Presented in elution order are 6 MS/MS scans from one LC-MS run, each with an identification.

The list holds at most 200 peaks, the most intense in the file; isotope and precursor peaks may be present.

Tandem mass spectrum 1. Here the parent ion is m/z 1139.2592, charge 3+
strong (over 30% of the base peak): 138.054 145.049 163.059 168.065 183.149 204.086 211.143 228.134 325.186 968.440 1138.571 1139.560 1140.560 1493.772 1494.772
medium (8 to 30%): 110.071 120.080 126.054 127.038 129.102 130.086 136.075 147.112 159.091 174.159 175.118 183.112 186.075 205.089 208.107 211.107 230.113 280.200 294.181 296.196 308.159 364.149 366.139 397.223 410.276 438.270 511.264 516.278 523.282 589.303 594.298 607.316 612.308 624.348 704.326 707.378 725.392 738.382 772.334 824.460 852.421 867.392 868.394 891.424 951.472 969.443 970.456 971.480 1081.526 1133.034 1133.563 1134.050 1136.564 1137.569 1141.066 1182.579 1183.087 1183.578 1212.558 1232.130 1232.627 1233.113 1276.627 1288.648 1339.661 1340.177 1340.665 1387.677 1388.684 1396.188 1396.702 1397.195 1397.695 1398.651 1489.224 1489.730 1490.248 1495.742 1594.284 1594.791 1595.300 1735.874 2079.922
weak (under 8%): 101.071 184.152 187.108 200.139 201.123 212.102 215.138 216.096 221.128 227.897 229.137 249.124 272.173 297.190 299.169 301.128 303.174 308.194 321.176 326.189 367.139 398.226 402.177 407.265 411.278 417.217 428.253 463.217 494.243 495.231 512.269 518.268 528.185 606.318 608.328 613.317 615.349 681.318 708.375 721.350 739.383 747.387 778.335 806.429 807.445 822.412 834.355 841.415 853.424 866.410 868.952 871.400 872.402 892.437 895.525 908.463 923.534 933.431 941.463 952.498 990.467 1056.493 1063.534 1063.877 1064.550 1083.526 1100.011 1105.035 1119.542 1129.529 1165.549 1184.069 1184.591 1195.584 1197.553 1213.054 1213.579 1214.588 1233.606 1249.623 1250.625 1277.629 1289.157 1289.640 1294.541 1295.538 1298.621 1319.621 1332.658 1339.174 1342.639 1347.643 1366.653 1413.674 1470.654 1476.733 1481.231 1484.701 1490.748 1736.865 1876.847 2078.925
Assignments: y1 at 147.112, y2 at 294.181, y3 2+ at 183.112, y5 at 523.282, y8 at 852.421, y9 at 951.472, y11 at 1136.564, y12 at 1249.623, y13 at 1396.702, y14 at 1493.772, y14 2+ at 747.387, y16 at 1735.874, y21 2+ at 1133.034, y22 2+ at 1182.579, y23 2+ at 1232.130, y24 2+ at 1288.648, y26 2+ at 1396.188, y27 2+ at 1489.224, y29 2+ at 1594.284, b2 at 228.134, b3 at 325.186, b4 at 438.270, b5 at 624.348, b6 at 738.382, b24 2+ at 1339.174, y1-H2O at 129.102, y1-NH3 at 130.086, y11-NH3 at 1119.542, y14-NH3 at 1476.733, y26-NH3 2+ at 1387.677, b2-NH3 at 211.107, b3-NH3 at 308.159, b5-NH3 at 607.316, b6-NH3 at 721.350, b7-NH3 at 822.412, b17-H2O 2+ at 952.498, a2 at 200.139, a3 at 297.190, a4 at 410.276, internal GTA-H2O at 212.102, internal GTA at 230.113, internal LGQ at 299.169, internal PLW at 397.223, internal WNT at 402.177, internal HDNK at 495.231, internal NPLW at 511.264, internal PLWNT at 612.308, internal PLWNTI at 725.392, imm. Q at 101.071, imm. H at 110.071, imm. F at 120.080, imm. Y at 136.075, imm. W at 159.091, b2 13C at 229.137, b3 13C at 326.189, internal PLW 13C at 398.226, a4 13C at 411.278, internal NPLW 13C at 512.269, internal PLWNT 13C at 613.317, b6 13C at 739.383, y8 13C at 853.424, y11 13C at 1137.569, y22 2+ 13C at 1183.087, y23 2+ 13C at 1232.627, y12 13C at 1250.625, y24 2+ 13C at 1289.157, y13 13C at 1397.695, y27 2+ 13C at 1489.730, y14 13C at 1494.772, y29 2+ 13C at 1594.791, y29 2+ 13C2 at 1595.300, y16 13C at 1736.865
Peptide: INPLWNTIVVGGYHDNKPFLGQVNSQGTAFK at M+1
ID confidence: very likely, 95%
Bonds covered: 21 of 30 | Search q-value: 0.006 | From protein: Proteasome subunit beta type-4 (A0A3S8NV36) | Order not shown by the fragments: I1-N2, G11-D15, N16-K17, G21-Q22, S25-Q26, G27-T28

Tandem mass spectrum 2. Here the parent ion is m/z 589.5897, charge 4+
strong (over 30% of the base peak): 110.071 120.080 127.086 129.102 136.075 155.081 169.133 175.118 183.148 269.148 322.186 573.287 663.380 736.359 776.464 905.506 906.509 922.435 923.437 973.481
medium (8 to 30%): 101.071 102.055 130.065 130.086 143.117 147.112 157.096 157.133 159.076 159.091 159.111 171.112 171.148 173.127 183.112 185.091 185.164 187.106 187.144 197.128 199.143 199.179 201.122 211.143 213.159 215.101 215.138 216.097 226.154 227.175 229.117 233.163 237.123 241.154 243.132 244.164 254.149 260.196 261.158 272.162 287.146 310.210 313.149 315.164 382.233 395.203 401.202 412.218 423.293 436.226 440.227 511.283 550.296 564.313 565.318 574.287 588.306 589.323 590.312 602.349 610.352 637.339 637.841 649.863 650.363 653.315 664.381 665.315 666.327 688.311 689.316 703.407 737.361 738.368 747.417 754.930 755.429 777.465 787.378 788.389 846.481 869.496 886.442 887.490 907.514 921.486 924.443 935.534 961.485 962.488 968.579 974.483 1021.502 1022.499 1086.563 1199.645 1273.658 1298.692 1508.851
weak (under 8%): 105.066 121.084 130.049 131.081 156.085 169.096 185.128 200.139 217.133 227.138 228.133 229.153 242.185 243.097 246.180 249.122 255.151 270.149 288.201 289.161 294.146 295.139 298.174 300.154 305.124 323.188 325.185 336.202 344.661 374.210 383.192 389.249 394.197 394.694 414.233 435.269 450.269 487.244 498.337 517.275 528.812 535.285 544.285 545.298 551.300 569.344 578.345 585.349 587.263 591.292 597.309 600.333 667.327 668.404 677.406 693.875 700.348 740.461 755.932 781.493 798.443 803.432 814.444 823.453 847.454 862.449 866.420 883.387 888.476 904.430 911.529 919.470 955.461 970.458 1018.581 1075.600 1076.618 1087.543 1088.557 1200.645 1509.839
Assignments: y1 at 175.118, y2 at 289.161, y3 at 436.226, y4 at 573.287, y4 2+ at 287.146, y5 at 688.311, y5 2+ at 344.661, y6 at 787.378, y6 2+ at 394.197, y7 at 886.442, y8 at 973.481, y8 2+ at 487.244, y9 at 1086.563, y10 at 1199.645, y10 2+ at 600.333, y11 2+ at 649.863, y13 at 1508.851, y13 2+ at 754.930, y14 2+ at 823.453, b2 at 197.128, b4 at 412.218, b5 at 511.283, b6 at 610.352, b8 at 846.481, b10 2+ at 528.812, b11 2+ at 578.345, y8-H2O at 955.461, y14-H2O 2+ at 814.444, b11-H2O 2+ at 569.344, a2 at 169.133, internal PSQ-H2O at 295.139, internal PIV at 310.210, internal PSQ at 313.149, internal SQV at 315.164, internal VVH at 336.202, internal SVVD at 401.202, internal SQVV at 414.233, internal PIVL at 423.293, internal VVVH at 435.269, imm. Q at 101.071, imm. H at 110.071, imm. F at 120.080, imm. F 13C at 121.084, y4 13C at 574.287, y11 2+ 13C at 650.363, y5 13C at 689.316, y13 2+ 13C at 755.429, y13 2+ 13C2 at 755.932, y8 13C at 974.483, y10 13C at 1200.645
Peptide: VPSQVVVHPIVLLSVVDHFNR at M+1
ID confidence: near certain, 99%
Bonds covered: 17 of 20 | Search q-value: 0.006 | From protein: 26S proteasome non-ATPase regulatory subunit 7 (A0A3S8NV43) | Order not shown by the fragments: V1-P2, S3-Q4, P9-I10

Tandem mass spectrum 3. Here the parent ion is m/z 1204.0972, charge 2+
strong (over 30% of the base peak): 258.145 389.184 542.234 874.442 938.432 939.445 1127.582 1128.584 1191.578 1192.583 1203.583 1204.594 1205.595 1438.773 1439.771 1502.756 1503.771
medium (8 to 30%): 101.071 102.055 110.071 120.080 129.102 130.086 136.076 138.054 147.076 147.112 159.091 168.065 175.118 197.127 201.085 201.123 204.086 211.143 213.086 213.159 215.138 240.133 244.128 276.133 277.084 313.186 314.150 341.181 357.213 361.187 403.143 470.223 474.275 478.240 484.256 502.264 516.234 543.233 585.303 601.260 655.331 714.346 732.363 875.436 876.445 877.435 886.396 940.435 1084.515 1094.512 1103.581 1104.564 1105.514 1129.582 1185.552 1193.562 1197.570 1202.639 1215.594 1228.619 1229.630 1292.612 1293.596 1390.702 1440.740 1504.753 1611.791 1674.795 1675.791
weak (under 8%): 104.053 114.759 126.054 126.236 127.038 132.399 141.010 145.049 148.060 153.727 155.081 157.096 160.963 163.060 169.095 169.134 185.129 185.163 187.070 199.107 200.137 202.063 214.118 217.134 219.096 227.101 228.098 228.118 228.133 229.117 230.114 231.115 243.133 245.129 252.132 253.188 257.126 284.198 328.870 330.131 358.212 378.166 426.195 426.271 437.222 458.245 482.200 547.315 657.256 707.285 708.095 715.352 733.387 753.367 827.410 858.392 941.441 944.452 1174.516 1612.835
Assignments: y1 at 175.118, y4 at 542.234, y5 at 657.256, y8 at 938.432, y10 at 1094.512, y11 at 1191.578, y12 at 1292.612, y14 at 1502.756, y16 at 1674.795, b3 at 258.145, b4 at 389.184, b5 at 502.264, b7 at 732.363, b12 at 1215.594, y4-CH4SO at 478.240, y11-CH4SO at 1127.582, y12-CH4SO at 1228.619, y18-NH3 2+ at 944.452, b3-H2O at 240.133, b5-H2O at 484.256, b6-H2O at 585.303, b7-H2O at 714.346, b9-H2O at 886.396, b12-H2O at 1197.570, a4 at 361.187, prec 2+ at 1203.583, internal LMI at 358.212, internal TEGD at 403.143, internal PAIDGM[Oxidation] at 601.260, imm. E at 102.055, imm. M at 104.053, imm. Y at 136.076, y4 13C at 543.233, b7-H2O 13C at 715.352, y11-CH4SO 13C at 1128.584, y11-CH4SO 13C2 at 1129.582, y11 13C at 1192.583, y12-CH4SO 13C at 1229.630, y14 13C at 1503.771, y16 13C at 1675.791
Peptide: GSLMITEGDPLTPGVPAIDGM[Oxidation]YR at M+1
ID confidence: near certain, 99%
Bonds covered: 12 of 22 | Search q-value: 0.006 | From protein: Aminopeptidase NAALADL1 (A0A6C0SLC2) | Order not shown by the fragments: G1-L3, T6-E7, G8-D9, P10-L11, G14-V15, P16-I18, G20-Y22

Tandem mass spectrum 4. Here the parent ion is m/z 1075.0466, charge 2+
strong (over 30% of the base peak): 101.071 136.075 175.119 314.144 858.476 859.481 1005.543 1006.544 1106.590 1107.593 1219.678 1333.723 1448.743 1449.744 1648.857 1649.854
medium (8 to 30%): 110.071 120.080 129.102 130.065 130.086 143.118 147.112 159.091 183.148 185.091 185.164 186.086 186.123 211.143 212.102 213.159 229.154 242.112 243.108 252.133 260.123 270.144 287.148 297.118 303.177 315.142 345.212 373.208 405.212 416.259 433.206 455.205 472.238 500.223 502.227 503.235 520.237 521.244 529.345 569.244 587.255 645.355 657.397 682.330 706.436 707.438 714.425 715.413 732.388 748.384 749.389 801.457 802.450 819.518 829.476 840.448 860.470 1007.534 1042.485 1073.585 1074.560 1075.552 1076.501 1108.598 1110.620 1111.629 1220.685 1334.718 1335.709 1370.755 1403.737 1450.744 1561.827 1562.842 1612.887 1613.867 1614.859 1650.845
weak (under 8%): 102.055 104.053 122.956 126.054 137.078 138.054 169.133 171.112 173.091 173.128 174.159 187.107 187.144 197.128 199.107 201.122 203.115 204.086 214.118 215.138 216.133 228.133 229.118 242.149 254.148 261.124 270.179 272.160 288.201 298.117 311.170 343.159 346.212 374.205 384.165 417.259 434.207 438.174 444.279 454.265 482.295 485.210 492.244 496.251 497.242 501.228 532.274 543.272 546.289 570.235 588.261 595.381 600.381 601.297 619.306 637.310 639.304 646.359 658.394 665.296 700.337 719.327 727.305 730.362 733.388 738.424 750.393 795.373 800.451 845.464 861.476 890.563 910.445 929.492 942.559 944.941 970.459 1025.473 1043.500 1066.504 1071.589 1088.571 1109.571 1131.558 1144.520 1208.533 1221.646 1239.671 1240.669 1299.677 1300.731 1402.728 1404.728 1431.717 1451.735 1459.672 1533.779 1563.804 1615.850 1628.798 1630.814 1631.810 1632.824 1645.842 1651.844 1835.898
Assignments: y1 at 175.119, y2 at 303.177, y3 at 416.259, y4 at 529.345, y5 at 600.381, y6 at 657.397, y7 at 714.425, y8 at 801.457, y9 at 858.476, y10 at 1005.543, y11 at 1106.590, y12 at 1219.678, y13 at 1333.723, y14 at 1448.743, y15 at 1561.827, y16 at 1648.857, b2 at 186.086, b3 at 314.144, b4 at 500.223, b5 at 587.255, b6 at 700.337, b9 at 1042.485, y11-H2O at 1088.571, y14-NH3 at 1431.717, b3-NH3 at 297.118, b5-H2O at 569.244, b5-NH3 at 570.235, b6-H2O at 682.330, b9-NH3 at 1025.473, internal SI-CO at 173.128, internal LT-CO at 187.144, internal LT-H2O at 197.128, internal SI at 201.122, internal LT at 215.138, internal NL at 228.133, internal ID at 229.118, internal LQ at 242.149, internal NQ at 243.108, internal QW-CO at 287.148, internal QW at 315.142, internal IDN at 343.159, internal WSID at 502.227, imm. Q at 101.071, imm. F at 120.080, imm. W at 159.091, y3 13C at 417.259, b4 13C at 501.228, internal WSID 13C at 503.235, b5 13C at 588.261, y9 13C at 859.481, y10 13C at 1006.544, y11 13C at 1107.593, y11 13C2 at 1108.598, y12 13C at 1220.685, y13 13C at 1334.718, y14 13C at 1449.744, y14 13C2 at 1450.744, y14 13C3 at 1451.735, y15 13C at 1562.842, y16 13C at 1649.854, y16 13C2 at 1650.845, y16 13C3 at 1651.844
Peptide: ANQWSIDNLTFGSGGALLQR at M+1
ID confidence: near certain, 99%
Bonds covered: 18 of 19 | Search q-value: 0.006 | From protein: Nicotinamide phosphoribosyltransferase (A0A6C0SLC5) | Order not shown by the fragments: A1-N2

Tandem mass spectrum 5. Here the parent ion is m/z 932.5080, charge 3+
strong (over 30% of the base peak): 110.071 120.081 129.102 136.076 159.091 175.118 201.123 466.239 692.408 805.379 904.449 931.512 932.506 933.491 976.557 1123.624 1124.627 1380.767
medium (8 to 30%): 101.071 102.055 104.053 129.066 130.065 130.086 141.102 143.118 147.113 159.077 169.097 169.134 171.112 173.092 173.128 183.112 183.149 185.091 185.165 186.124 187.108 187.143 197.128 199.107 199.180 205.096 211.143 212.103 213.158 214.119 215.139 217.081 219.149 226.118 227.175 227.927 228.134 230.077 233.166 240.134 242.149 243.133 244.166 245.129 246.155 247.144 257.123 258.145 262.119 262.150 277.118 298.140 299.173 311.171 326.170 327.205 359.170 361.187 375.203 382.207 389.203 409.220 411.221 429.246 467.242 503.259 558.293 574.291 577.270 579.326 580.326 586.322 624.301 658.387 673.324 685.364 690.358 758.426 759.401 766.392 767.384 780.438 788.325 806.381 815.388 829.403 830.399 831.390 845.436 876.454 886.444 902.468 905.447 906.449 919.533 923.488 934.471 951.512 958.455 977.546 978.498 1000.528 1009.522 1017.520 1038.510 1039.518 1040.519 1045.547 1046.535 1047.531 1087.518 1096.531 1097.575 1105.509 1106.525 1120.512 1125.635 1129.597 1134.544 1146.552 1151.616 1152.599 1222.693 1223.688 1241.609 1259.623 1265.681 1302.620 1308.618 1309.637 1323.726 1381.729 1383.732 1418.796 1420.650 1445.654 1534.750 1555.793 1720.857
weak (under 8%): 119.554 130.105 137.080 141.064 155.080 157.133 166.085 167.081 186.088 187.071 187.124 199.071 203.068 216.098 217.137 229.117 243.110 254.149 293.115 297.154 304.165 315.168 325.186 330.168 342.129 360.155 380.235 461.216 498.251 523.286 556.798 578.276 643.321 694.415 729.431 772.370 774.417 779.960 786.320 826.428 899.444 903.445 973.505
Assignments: y1 at 175.118, y2 at 246.155, y3 at 409.220, y4 at 466.239, y5 at 579.326, y6 at 692.408, y8 at 919.533, y9 at 976.557, y10 at 1123.624, y11 at 1222.693, y12 at 1323.726, y13 at 1380.767, b2 at 247.144, b3 at 304.165, b4 at 375.203, b6 at 503.259, b7 at 574.291, b9 at 774.417, b11 at 902.468, b12 at 973.505, b8-H2O at 643.321, b20-H2O at 1555.793, a2 at 219.149, internal GAG at 186.088, internal AGS at 216.098, internal VGA at 228.134, internal SIG-H2O at 240.134, internal IGA at 242.149, internal GAGA at 257.123, internal SIG at 258.145, internal GAGI at 299.173, imm. F at 120.081, imm. Y at 136.076, imm. Y 13C at 137.080, y4 13C at 467.242, y5 13C at 580.326, y10 13C at 1124.627, y10 13C2 at 1125.635, y11 13C at 1223.688
Peptide: FVGAGAASIGAAGSGAGIGTVFGNLIIGYAR
ID confidence: very likely, 90%
Bonds covered: 20 of 30 | From protein: ATP synthase subunit 9, mitochondrial (atp9, A0A3G5AW07) | Order not shown by the fragments: F1-V2, G5-A6, S8-I9, G10-A11, G13-I18, N24-L25

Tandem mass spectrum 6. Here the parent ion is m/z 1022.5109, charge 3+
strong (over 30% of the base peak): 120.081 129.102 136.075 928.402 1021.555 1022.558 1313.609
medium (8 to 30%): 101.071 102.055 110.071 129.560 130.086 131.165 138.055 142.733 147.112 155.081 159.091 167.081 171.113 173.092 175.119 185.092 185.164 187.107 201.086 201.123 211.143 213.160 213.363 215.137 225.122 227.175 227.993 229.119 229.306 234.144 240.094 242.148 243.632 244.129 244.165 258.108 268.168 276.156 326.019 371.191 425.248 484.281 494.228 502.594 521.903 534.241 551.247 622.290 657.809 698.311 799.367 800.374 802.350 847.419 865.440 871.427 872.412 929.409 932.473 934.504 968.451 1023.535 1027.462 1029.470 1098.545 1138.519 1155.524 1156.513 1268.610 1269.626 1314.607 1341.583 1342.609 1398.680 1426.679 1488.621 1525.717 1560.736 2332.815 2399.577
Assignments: y1 at 147.112, y2 at 276.156, y4 at 494.228, y5 at 551.247, y6 at 698.311, y7 at 799.367, y8 at 928.402, y9 at 1027.462, y10 at 1155.524, y11 at 1268.610, y13 at 1525.717, b13 at 1313.609, b14 at 1426.679, y1-H2O at 129.102, y1-NH3 at 130.086, y10-NH3 at 1138.519, internal LQE at 371.191, imm. Q at 101.071, imm. E at 102.055, imm. F at 120.081, y7 13C at 800.374, y8 13C at 929.409, b13 13C at 1314.607
Peptide: IKEEN[Deamidated]GEVAEAAAILQELQVETFGSMEK at M+1
ID confidence: very likely, 90%
Bonds covered: 13 of 27 | From protein: 26S proteasome non-ATPase regulatory subunit 12 (A0A3S8NV33) | Order not shown by the fragments: I1-A13, Q16-E17, S25-M26

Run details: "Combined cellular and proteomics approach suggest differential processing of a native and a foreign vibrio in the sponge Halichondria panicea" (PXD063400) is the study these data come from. Organism(s): Halichondria panicea. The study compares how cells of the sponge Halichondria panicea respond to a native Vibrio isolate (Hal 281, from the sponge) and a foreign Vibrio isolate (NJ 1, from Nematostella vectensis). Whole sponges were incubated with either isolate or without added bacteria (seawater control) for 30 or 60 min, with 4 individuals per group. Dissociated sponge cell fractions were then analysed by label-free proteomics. The sample: material: dissociated sponge cells. Protease: trypsin. Acquired on Q Exactive Plus with HCD.